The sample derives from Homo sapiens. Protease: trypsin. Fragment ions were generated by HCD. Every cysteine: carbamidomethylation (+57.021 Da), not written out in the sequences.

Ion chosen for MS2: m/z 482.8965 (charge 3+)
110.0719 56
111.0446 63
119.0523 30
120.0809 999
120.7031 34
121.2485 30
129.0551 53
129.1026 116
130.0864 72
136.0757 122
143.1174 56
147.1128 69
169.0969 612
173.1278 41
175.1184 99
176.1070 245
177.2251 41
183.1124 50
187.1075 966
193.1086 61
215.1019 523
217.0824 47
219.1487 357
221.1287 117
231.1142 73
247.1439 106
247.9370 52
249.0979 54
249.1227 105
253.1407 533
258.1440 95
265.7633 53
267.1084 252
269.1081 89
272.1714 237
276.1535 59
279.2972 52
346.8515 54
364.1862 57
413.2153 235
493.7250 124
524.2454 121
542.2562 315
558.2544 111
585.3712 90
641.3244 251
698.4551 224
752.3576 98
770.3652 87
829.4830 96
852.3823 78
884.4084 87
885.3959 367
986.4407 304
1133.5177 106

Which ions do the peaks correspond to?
{"147.1128": "y1", "276.1535": "y2", "413.2153": "y3", "542.2562": "y4", "641.3244": "y5", "770.3652": "y6", "885.3959": "y7", "986.4407": "y8", "493.7250": "y8++", "1133.5177": "y9", "215.1019": "b2", "129.1026": "y1-H2O", "130.0864": "y1-NH3", "258.1440": "y2-H2O", "524.2454": "y4-H2O", "752.3576": "y6-H2O", "558.2544": "y9-H2O++", "187.1075": "a2", "217.0824": "internal TD", "219.1487": "internal VF-CO", "221.1287": "internal FT-CO", "231.1142": "internal FT-H2O", "247.1439": "internal VF", "249.0979": "internal EH-H2O", "249.1227": "internal FT", "267.1084": "internal EH", "110.0719": "imm(H)", "120.0809": "imm(F)"}

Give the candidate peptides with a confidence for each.
VDVFTDQ(+0.98)VEHEK
Posterior probability: 99%